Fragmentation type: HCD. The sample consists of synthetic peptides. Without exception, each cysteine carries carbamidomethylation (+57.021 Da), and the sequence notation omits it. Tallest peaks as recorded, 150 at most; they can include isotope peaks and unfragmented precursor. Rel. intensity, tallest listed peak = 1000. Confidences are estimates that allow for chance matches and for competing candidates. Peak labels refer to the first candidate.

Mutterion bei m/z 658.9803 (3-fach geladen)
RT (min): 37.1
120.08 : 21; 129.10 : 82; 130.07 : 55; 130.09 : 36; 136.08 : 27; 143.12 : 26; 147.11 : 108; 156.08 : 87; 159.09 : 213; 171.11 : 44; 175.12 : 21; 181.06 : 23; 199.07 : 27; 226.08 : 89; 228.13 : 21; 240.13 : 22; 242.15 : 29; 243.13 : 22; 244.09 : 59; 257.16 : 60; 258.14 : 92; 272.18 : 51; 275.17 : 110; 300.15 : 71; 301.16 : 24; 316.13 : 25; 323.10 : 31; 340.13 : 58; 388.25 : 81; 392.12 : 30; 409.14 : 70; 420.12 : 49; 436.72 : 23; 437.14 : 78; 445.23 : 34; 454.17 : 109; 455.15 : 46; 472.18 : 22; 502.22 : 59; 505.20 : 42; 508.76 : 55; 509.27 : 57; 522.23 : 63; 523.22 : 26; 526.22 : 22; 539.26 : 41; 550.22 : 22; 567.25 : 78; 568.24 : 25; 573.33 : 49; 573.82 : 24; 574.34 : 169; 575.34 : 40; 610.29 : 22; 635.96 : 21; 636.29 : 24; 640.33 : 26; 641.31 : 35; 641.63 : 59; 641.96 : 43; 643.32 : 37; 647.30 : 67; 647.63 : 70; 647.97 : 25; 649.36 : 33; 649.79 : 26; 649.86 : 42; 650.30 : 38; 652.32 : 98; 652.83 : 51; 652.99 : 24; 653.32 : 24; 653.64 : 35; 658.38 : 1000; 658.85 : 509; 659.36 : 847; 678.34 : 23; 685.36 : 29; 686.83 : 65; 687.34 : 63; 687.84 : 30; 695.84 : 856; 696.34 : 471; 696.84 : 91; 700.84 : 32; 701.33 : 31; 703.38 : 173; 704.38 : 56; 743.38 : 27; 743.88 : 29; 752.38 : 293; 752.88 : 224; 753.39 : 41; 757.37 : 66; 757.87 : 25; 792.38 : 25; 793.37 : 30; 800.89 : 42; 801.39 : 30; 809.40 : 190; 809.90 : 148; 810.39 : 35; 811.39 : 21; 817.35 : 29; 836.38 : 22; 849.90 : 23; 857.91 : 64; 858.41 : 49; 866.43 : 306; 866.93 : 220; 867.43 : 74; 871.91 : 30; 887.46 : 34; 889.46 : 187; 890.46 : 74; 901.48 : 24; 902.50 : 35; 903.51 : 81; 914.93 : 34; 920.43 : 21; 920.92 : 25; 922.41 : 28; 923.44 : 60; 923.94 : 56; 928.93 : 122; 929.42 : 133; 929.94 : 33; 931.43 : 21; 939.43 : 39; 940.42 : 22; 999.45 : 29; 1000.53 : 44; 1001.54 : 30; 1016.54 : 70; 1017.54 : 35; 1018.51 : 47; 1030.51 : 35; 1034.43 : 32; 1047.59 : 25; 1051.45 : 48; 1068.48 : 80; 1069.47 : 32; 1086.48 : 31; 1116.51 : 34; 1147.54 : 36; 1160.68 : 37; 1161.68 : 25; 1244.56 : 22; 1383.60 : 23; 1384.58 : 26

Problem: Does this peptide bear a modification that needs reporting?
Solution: Modifications to report: none.

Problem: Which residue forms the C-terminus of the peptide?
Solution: Residue: lysine (K).

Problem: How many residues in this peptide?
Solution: Length: 15 residues.

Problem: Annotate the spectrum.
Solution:
147.11 → y1 +K
275.17 → y2 +Q
388.25 → y3 +I
574.34 → y4 +W
703.38 → y5 +E
889.46 → y6 +W
445.23 → y6^2+
1147.54 → y8 +EE
652.32 → y9^2+ +R
695.84 → y10^2+ +S
752.38 → y11^2+ +I
809.40 → y12^2+ +N
866.43 → y13^2+ +N
923.44 → y14^2+ +N
244.09 → b2 +EN
472.18 → b4 +NN
1086.48 → b9
129.10 → y1-H2O
130.09 → y1-NH3
257.16 → y2-H2O
258.14 → y2-NH3
685.36 → y5-H2O
436.72 → y6-NH3^2+
643.32 → y9-H2O^2+
686.83 → y10-H2O^2+
743.38 → y11-H2O^2+
743.88 → y11-NH3^2+
800.89 → y12-NH3^2+
857.91 → y13-NH3^2+
226.08 → b2-H2O
340.13 → b3-H2O
454.17 → b4-H2O
455.15 → b4-NH3
567.25 → b5-H2O
939.43 → b8-H2O
1068.48 → b9-H2O
1383.60 → b11-H2O
1384.58 → b11-NH3
228.13 → int. NI
242.15 → int. IQ
316.13 → int. EW
159.09 → immonium W
575.34 → y4 isotope
652.83 → y9^2+ isotope
687.34 → y10-H2O^2+ isotope
687.84 → y10-H2O^2+ 2nd isotope
696.34 → y10^2+ isotope
696.84 → y10^2+ 2nd isotope
704.38 → y5 isotope
752.88 → y11^2+ isotope
753.39 → y11^2+ 2nd isotope
801.39 → y12-NH3^2+ isotope
809.90 → y12^2+ isotope
858.41 → y13-NH3^2+ isotope
866.93 → y13^2+ isotope
867.43 → y13^2+ 2nd isotope
890.46 → y6 isotope
923.94 → y14^2+ isotope

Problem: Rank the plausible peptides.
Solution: ENNNISREEWEWIQK
Confidence: firm

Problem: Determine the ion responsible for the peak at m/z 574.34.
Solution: m/z 574.34, ion y4, the last 4 residues (WIQK), charge 1+.

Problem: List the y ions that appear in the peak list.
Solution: y1, y2, y3, y4, y5, y6, y8, y9, y10, y11, y12, y13 and y14.

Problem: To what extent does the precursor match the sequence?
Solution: The computed m/z is 658.9817; the error is therefore -2.1 ppm.